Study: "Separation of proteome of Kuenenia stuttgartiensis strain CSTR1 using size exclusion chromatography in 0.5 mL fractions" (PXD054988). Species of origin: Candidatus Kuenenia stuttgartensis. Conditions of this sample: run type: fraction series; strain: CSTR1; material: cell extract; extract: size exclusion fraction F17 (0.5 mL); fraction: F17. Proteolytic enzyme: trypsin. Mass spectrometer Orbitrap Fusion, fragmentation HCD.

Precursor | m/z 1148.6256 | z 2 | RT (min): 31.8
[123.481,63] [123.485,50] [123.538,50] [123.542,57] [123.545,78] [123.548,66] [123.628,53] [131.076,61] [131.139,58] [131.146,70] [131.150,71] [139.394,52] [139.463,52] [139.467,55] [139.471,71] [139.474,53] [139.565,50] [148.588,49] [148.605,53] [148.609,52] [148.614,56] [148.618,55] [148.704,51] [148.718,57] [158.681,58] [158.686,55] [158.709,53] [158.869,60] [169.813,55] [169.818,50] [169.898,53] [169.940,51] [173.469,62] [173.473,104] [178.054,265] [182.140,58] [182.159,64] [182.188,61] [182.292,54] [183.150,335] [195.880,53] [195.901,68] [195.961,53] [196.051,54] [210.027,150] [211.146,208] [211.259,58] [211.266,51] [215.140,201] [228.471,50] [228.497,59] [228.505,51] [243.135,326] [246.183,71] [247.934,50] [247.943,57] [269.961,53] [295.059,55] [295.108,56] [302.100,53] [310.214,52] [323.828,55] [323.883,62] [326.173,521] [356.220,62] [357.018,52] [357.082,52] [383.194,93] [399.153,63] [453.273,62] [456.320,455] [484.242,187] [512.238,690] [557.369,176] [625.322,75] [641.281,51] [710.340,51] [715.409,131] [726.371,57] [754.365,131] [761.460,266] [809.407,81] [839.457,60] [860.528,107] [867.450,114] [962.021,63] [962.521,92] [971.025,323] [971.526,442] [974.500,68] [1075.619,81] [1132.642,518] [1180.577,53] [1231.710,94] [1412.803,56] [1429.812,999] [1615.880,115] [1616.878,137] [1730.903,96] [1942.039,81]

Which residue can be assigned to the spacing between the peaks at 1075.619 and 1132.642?
Between the peaks lies a gap of 57.023, matching glycine (G), for which the residue mass is 57.021.

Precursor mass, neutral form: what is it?
2295.237 Da. Working: subtract the proton mass 1.00728 from the m/z, then multiply by 2.

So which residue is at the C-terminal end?
Lysine, written K.

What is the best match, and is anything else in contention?
ELLPIDGEPTVGSQVGFTPLVK
How sure: 0.99

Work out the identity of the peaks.
  246.183 y2
  456.320 y4
  557.369 y5
  761.460 y7
  860.528 y8
  1075.619 y10
  1132.642 y11
  1231.710 y12
  1429.812 y14
  715.409 y14^2
  1615.880 y16
  1730.903 y17
  971.025 y19^2
  243.135 b2
  356.220 b3
  453.273 b4
  867.450 b8
  962.021 y19-H2O^2
  962.521 y19-NH3^2
  215.140 a2
  839.457 a8
  302.100 internal DGE
  310.214 internal PLV
  326.173 internal PID
  383.194 internal PIDG
  399.153 internal DGEP
  512.238 internal PIDGE
  971.526 y19^2 M+1
  1616.878 y16 M+1

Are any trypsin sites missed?
None present.

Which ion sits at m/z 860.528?
The annotation at m/z 860.528 is y8, which stands for the last 8 residues (VGFTPLVK), charge 1+.

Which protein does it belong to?
Threonine synthase (thrC, Q1PUL7, Kuenenia stuttgartiensis), residues 69 to 90.